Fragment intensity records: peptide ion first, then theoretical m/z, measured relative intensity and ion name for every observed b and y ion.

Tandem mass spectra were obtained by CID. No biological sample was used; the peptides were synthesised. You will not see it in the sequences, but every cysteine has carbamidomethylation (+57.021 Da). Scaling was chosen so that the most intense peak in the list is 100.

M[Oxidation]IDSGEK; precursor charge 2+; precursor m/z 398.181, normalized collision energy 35
-----
147.113 (9) <y1+>
261.127 (19) <b2+>
268.122 (2) <y5++>
276.155 (6) <y2+>
333.177 (8) <y3+>
376.154 (16) <b3+>
420.209 (20) <y4+>
463.186 (3) <b4+>
520.207 (6) <b5+>
535.236 (100) <y5+>
648.320 (12) <y6+>
649.250 (8) <b6+>
-----

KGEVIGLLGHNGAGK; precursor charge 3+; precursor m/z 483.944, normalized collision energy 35
-----
147.113 (1) <y1+>
158.087 (1) <b3++>
186.124 (3) <b2+>
204.134 (2) <y2+>
207.621 (1) <b4++>
264.163 (1) <b5++>
275.171 (1) <y3+>
292.151 (10) <y6++>
292.674 (2) <b6++>
315.166 (2) <b3+>
320.662 (15) <y7++>
332.193 (4) <y4+>
349.216 (2) <b7++>
377.204 (20) <y8++>
405.758 (3) <b8++>
414.235 (3) <b4+>
433.746 (3) <y9++>
434.269 (3) <b9++>
446.236 (16) <y5+>
462.257 (12) <y10++>
502.798 (3) <b10++>
518.799 (9) <y11++>
527.319 (3) <b5+>
559.819 (4) <b11++>
568.333 (9) <y12++>
583.295 (12) <y6+>
584.340 (16) <b6+>
588.330 (5) <b12++>
623.849 (8) <b13++>
632.854 (8) <y13++>
640.316 (51) <y7+>
652.359 (18) <b14++>
661.365 (100) <y14++>
697.424 (36) <b7+>
753.400 (12) <y8+>
810.508 (5) <b8+>
866.484 (1) <y9+>
867.530 (5) <b9+>
923.506 (5) <y10+>
1004.589 (1) <b10+>
1036.590 (1) <y11+>
1118.632 (1) <b11+>
1175.653 (1) <b12+>
-----

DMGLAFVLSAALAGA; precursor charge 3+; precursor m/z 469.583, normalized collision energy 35
-----
147.076 (7) <y2+>
218.114 (27) <y3+>
247.075 (13) <b2+>
304.096 (18) <b3+>
331.198 (53) <y4+>
402.235 (100) <y5+>
473.272 (1) <y6+>
488.217 (78) <b5+>
560.304 (69) <y7+>
635.286 (4) <b6+>
673.388 (12) <y8+>
734.354 (22) <b7+>
772.456 (8) <y9+>
919.525 (3) <y10+>
1005.507 (1) <b10+>
1076.544 (3) <b11+>
1189.629 (4) <b12+>
-----